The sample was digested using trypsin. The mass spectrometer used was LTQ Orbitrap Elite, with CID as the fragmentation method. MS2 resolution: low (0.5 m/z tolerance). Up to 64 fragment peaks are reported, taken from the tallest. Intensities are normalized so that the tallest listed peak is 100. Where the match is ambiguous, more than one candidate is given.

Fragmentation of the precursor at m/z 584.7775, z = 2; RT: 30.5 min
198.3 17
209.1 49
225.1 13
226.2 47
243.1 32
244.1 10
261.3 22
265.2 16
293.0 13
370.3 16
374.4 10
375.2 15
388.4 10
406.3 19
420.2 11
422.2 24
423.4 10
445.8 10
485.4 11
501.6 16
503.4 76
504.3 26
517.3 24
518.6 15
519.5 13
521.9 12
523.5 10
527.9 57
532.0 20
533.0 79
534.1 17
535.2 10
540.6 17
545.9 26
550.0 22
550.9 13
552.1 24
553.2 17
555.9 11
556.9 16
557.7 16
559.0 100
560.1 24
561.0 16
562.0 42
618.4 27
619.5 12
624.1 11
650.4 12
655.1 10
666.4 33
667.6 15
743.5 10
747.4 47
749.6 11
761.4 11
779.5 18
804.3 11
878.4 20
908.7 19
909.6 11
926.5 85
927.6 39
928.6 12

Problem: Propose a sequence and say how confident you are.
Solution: [+43.0058]-SKYEDEINK, 90%

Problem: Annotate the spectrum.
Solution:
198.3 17 ?
209.1 49 ?
225.1 13 ?
226.2 47 ?
243.1 32 ?
244.1 10 ?
261.3 22 y2
265.2 16 ?
293.0 13 ?
370.3 16 ?
374.4 10 y3 or y6²⁺
375.2 15 ?
388.4 10 ?
406.3 19 ?
420.2 11 ?
422.2 24 b3
423.4 10 ?
445.8 10 ?
485.4 11 y4-H2O
501.6 16 ?
503.4 76 y4
504.3 26 y4 isotope
517.3 24 ?
518.6 15 ?
519.5 13 ?
521.9 12 ?
523.5 10 ?
527.9 57 ?
532.0 20 ?
533.0 79 ?
534.1 17 ?
535.2 10 ?
540.6 17 ?
545.9 26 ?
550.0 22 ?
550.9 13 ?
552.1 24 ?
553.2 17 ?
555.9 11 ?
556.9 16 ?
557.7 16 ?
559.0 100 ?
560.1 24 ?
561.0 16 ?
562.0 42 ?
618.4 27 y5
619.5 12 y5 isotope
624.1 11 ?
650.4 12 ?
655.1 10 ?
666.4 33 b5
667.6 15 ?
743.5 10 ?
747.4 47 y6
749.6 11 ?
761.4 11 ?
779.5 18 ?
804.3 11 ?
878.4 20 ?
908.7 19 ?
909.6 11 ?
926.5 85 ?
927.6 39 ?
928.6 12 ?

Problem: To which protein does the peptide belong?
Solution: Keratin, type II cytoskeletal 1b (KRT77, Q7Z794), residues 252 to 260.

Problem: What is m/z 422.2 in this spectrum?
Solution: The ion observed at m/z 422.2 is b3. It represents the first 3 residues (SKY), charge 1+.